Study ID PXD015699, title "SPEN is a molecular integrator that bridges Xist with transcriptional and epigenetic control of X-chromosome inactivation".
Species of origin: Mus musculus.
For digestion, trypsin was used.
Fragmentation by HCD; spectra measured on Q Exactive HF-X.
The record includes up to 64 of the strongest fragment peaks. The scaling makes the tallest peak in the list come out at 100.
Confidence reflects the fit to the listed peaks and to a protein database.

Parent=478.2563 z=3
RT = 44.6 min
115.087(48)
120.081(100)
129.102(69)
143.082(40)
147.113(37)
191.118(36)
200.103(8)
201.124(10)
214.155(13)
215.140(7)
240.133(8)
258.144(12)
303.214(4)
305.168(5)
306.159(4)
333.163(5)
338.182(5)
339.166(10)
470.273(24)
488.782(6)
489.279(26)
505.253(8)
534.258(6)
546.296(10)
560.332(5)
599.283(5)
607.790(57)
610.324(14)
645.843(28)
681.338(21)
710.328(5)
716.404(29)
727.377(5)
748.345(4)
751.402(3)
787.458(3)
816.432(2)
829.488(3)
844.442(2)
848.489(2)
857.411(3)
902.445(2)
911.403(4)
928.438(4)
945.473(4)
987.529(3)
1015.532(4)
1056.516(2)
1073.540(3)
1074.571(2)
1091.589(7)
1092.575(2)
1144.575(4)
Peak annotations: a2 = 115.087; immonium F = 120.081; y1-H2O = 129.102; b2 = 143.082; y1 = 147.113; AQ internal = 200.103; y2-H2O = 258.144; y8++ = 488.782; y9++ = 546.296; y10++ = 610.324; y11++ = 645.843; y9 = 1091.589
Peptide: AAAQDQVRGFLEK, near certain
Modifications: none
Elemental formula: C62H101N19O20
Precursor mass error: +0.0 ppm
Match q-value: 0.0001
Source protein: Nitric oxide synthase-interacting protein (Nosip, Q9D6T0)
Taxon: Mus musculus
Order not shown by the fragments: Q6-E12